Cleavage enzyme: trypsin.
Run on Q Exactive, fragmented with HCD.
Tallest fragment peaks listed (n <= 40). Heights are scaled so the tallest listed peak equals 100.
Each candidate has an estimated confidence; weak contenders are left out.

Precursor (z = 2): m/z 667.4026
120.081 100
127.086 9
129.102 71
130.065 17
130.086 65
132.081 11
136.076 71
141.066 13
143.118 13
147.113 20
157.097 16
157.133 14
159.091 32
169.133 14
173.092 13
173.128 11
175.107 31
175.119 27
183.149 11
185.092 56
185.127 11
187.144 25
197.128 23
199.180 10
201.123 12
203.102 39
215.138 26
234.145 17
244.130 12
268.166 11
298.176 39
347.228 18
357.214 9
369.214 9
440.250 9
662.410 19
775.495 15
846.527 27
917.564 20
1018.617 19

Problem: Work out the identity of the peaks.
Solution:
ion	m/z
y1	147.113
y2	234.145
y3	347.228
y6	662.410
y7	775.495
y8	846.527
y9	917.564
y10	1018.617
b2	203.102
y1-18	129.102
y1-17	130.086
b2-18	185.092
b3-18	298.176
a2	175.107
int. TAA	244.130
int. LTAA	357.214

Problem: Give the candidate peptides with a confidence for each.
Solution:
* TTLTAAITTILSK (very high, 99%)

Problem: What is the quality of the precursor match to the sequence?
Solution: Expected m/z 667.4005; deviation +3.2 ppm.

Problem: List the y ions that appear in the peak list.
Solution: y1, y2, y3, y6, y7, y8, y9 and y10.

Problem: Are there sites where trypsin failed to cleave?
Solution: None.

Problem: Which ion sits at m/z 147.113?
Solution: m/z 147.113, ion y1, the last residue (K), charge 1+.